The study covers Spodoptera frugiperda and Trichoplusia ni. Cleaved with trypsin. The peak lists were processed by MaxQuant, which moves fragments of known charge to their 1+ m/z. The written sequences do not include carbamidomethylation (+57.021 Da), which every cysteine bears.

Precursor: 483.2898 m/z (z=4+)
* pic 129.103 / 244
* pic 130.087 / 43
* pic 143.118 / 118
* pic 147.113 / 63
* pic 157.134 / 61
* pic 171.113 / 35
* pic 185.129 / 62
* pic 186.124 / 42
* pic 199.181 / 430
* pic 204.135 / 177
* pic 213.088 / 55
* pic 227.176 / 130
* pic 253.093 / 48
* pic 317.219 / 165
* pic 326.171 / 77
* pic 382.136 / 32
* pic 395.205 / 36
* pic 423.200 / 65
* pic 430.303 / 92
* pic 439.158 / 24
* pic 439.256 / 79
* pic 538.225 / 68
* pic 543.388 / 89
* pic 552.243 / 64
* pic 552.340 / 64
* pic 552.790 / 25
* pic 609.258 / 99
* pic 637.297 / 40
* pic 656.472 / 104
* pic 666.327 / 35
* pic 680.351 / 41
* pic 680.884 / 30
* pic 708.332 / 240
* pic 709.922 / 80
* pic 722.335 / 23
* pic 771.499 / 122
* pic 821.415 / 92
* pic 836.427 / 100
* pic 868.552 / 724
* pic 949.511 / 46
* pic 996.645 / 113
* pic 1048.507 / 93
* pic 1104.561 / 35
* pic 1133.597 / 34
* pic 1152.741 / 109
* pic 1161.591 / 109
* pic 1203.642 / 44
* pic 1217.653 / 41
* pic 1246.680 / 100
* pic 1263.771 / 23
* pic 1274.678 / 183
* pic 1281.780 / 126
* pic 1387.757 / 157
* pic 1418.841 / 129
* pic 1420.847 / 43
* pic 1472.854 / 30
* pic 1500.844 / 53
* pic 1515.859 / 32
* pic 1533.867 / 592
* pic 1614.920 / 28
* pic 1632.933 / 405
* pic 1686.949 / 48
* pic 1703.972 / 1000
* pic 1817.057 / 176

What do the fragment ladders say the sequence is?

The precursor is at m/z 483.2898, its charge is 4+, and its neutral mass is 1929.130 Da.

y series, read from the C-terminus, beginning at water plus a proton (19.018):
y1 147.113: +128.095 = K
y2 204.135: +57.022 = G
y3 317.219: +113.084 = L/I
y4 430.303: +113.084 = L/I
y5 543.388: +113.085 = L/I
y6 656.472: +113.084 = L/I
y7 771.499: +115.027 = D
y8 868.552: +97.053 = P
y9 996.645: +128.093 = K
y? 1152.741: +156.096 = a gap (could be R, or G + V, in either order)
y? 1281.780: +129.039 = E
y? 1418.841: +137.061 = H
y? 1533.867: +115.026 = D
y? 1632.933: +99.066 = V
y? 1703.972: +71.039 = A
y? 1817.057: +113.085 = L/I
Step from the last y ion to MH+: 113.08 = L/I

Reading from the N-terminal end, the b series starts at a proton (1.007):
b2 227.176: +226.169 = tentatively L/I + L/I
b? 1274.678: +1047.502 = a gap of unknown composition
b? 1387.757: +113.079 = L/I
b? 1500.844: +113.087 = L/I

That gives LLAVDHE<156.096>KPDLLLLGK; these steps do not settle the rest. Mass does not tell L from I, so L stands for either.

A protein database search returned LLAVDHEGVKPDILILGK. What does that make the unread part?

GV weighs 156.090, for the gap of 156.096.
Total: 1929.130 Da calculated, 1929.130 Da from the precursor.

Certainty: secure
Annotated peaks:
129.103	y(1)-H2O
130.087	y(1)-NH3
143.118	int AV-CO
147.113	y(1)
157.134	int LA-CO
171.113	int AV
185.129	int LA
186.124	y(2)-H2O
199.181	a(2)
204.135	y(2)
213.088	int PD
227.176	b(2)
253.093	int DH
317.219	y(3)
326.171	int PDI
382.136	int DHE
423.200	int AVDH
430.303	y(4)
439.158	int DHEG
439.256	int PDIL
543.388	y(5)
552.340	int PDILI
656.472	y(6)
709.922	y(13)++
771.499	y(7)
868.552	y(8)
996.645	y(9)
1152.741	y(11)
1246.680	a(12)
1263.771	y(12)-H2O
1274.678	b(12)
1281.780	y(12)
1387.757	b(13)
1418.841	y(13)
1472.854	a(14)
1500.844	b(14)
1515.859	y(14)-H2O
1533.867	y(14)
1614.920	y(15)-H2O
1632.933	y(15)
1686.949	y(16)-NH3
1703.972	y(16)
1817.057	y(17)